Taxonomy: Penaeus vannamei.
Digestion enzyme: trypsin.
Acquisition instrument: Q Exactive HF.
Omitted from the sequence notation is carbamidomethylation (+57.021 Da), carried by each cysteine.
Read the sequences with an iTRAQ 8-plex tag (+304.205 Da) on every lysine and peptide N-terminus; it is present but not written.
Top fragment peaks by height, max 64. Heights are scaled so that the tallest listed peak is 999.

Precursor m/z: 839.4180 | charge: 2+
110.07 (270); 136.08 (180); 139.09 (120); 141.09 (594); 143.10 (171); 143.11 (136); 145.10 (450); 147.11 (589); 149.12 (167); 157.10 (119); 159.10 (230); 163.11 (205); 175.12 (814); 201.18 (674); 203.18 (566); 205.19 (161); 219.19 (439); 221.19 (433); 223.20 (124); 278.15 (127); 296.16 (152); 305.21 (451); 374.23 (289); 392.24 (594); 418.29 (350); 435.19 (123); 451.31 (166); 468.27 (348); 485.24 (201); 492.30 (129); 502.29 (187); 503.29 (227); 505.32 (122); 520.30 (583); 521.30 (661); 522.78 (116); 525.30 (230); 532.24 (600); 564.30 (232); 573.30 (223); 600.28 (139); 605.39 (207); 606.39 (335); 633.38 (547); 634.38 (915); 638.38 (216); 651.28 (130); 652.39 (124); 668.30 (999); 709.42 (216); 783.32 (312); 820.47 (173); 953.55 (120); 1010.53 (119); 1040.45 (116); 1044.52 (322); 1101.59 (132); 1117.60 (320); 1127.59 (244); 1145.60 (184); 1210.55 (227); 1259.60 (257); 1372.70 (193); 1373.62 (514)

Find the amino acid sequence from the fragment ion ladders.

The uncharged mass of the precursor at m/z 839.4180 (2+) is 1676.821 Da.

y ions, from the C-terminus, starting at water plus a proton (19.018):
y1 175.12: +156.10 = R
y 668.30: +493.18 = a gap (residues unknown)
y 783.32: +115.02 = tentatively D
y 1040.45: +257.13 = possibly A + W, or R + T (order not shown)
y 1210.55: +170.10 = possibly A + V, or G + L/I (order not shown)
Between the last y ion and the whole peptide (MH+): 467.28 = Y with the terminal +304.21

b series, N-terminal end first, starting from the mass of a proton (1.007):
b1 468.27: +467.26 = Y with the terminal +304.21
b2 525.30: +57.03 = G
b3 638.38: +113.08 = L/I
b4 709.42: +71.04 = A
b6 1010.53: +301.11 = possibly D + W (order not shown)

b 709.42 plus y 783.32 differs from the neutral mass plus two protons by 186.10 = W

That gives YGLAW[gap 115.02][gap 493.18]R; these steps do not settle the rest. Mass does not tell L from I, so L stands for either.

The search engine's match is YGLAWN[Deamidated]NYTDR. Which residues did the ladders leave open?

115.02 Da is N[Deamidated], whose residues add up to 115.027.
493.18 Da is NYTD, whose residues add up to 493.181.
The peptide's calculated mass is 1676.810 Da.

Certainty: 0.99
Peak identities:
ion	m/z
Y immonium	136.08
y1	175.12
b1	468.27
b2	525.30
b3	638.38
y5-NH3	651.28
y5	668.30
b4	709.42
y6	783.32
b6	1010.53
y8	1040.45
y10	1210.55